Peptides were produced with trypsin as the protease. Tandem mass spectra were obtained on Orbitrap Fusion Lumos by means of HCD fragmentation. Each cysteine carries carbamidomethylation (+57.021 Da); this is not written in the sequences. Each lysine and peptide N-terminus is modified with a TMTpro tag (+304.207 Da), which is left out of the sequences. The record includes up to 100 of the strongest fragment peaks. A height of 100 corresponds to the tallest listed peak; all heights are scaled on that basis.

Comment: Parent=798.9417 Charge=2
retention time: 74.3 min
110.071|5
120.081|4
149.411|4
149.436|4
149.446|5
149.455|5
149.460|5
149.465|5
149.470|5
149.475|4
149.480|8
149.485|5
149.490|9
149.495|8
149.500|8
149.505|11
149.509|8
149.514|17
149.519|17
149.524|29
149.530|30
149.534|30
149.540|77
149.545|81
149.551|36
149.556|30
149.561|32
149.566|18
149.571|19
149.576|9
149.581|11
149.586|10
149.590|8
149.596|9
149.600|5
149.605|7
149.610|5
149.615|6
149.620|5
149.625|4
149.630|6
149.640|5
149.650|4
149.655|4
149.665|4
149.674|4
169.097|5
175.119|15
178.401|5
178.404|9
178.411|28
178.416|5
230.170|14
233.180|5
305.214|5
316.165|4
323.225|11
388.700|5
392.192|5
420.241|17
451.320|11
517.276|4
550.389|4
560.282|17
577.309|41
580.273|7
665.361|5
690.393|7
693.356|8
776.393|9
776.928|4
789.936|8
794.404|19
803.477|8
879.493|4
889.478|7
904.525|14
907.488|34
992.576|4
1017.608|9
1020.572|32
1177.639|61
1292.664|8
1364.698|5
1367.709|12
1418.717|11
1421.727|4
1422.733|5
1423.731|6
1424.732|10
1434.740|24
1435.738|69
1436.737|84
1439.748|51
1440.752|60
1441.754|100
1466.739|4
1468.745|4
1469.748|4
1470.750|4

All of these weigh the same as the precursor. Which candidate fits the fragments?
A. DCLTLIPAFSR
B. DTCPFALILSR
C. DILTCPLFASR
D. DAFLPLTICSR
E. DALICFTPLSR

Pick A, DCLTLIPAFSR. Tally of matched b and y ions: 13 for A, 3 for B, 5 for C, 3 for D and 3 for E.

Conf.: secure
Annotation:
  1177.639 y10
  577.309 y5
  907.488 b5
  1020.572 b6
  794.404 b4
  420.241 b1
  560.282 y5-NH3
  175.119 y1
  904.525 y8
  776.393 b4-H2O
  1017.608 y9
  693.356 b3
  803.477 y7
  789.936 p-H2O^2+
  889.478 b5-H2O
  690.393 y6
  580.273 b2
  392.192 y3-NH3
  305.214 tag ion
  665.361 a3
  879.493 a5
  992.576 a6
  120.081 imm(F)
  316.165 int(PAF)